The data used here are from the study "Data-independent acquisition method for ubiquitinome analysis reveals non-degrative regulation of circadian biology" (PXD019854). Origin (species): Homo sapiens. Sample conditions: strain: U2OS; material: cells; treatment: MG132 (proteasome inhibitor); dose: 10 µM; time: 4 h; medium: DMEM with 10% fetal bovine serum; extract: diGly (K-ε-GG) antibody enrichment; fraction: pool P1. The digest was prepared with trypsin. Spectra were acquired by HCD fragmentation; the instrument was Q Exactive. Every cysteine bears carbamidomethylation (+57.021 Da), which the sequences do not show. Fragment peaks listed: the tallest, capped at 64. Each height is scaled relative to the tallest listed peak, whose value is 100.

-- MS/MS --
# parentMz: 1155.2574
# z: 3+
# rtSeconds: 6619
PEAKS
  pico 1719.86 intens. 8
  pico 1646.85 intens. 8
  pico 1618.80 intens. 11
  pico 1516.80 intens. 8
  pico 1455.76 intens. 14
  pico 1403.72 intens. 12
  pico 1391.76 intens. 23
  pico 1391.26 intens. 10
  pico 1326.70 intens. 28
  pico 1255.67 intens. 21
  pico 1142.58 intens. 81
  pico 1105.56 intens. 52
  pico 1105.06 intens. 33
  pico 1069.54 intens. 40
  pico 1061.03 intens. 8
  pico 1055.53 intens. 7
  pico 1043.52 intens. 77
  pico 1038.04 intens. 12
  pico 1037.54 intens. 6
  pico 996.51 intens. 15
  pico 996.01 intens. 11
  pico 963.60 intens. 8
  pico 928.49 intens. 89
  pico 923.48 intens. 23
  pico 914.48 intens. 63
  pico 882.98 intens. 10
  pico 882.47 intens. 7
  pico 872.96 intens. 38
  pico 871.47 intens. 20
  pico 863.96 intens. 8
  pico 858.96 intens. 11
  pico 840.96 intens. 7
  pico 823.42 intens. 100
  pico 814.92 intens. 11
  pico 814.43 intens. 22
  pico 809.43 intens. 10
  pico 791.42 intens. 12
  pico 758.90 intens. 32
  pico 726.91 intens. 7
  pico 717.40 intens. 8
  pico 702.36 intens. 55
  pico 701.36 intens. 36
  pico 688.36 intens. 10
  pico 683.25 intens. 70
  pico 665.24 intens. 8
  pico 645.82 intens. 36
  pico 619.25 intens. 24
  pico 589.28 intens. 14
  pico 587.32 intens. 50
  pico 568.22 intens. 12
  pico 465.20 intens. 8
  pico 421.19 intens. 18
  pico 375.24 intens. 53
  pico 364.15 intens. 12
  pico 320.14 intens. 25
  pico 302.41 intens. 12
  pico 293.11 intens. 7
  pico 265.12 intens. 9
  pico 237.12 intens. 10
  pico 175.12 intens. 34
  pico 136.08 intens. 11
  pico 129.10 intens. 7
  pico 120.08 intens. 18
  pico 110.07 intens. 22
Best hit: [Gln->pyro-Glu]-QAHTM[Oxidation]DPQLRLLLEVTYEAIVDGGINPDSLR, probability 99%
Calculated mass: 3462.7453 Da | Mass error: +1.5 ppm | Intensity explained: 88% | Source protein: Fatty acid synthase (FASN, P49327) | Protein's organism: Homo sapiens | Observed mass: 3462.750 Da | Order not fixed by the main ion series: Q1-H3, P7-R10, G24-I25, P27-D28, S29-L30
Matched peaks: 175.12 y1 +R, 375.24 y3 +SL, 587.32 y5 +PD, 701.36 y6 +N, 871.47 y8 +GI, 928.49 y9 +G, 1043.52 y10 +D, 1142.58 y11 +V, 1255.67 y12 +I, 1326.70 y13 +A, 1455.76 y14 +E, 1618.80 y15 +Y, 1719.86 y16 +T, 1391.26 y25++, 320.14 b3 +[Gln->pyro-Glu]-QAH, 421.19 b4 +T, 568.22 b5 +M[Oxidation], 683.25 b6 +D, 589.28 b10++, 645.82 b11++ +L, 1403.72 b12 +L, 702.36 b12++, 1516.80 b13 +L, 758.90 b13++, 823.42 b14++ +E, 872.96 b15++ +V, 923.48 b16++ +T, 1069.54 b18++ +YE, 1105.06 b19++ +A, 237.12 y4-NH3++, 619.25 b6-CH4SO, 665.24 b6-H2O, 814.92 b14-NH3++, 863.96 b15-H2O++, 914.48 b16-H2O++, 996.01 b17-H2O++, 996.51 b17-NH3++, 1061.03 b18-NH3++, 265.12 int TY, 293.11 int YE, 364.15 int YEA, 465.20 int TYEA, 110.07 immonium H, 136.08 immonium Y, 1105.56 b19++ M+1, 1391.76 y25++ M+1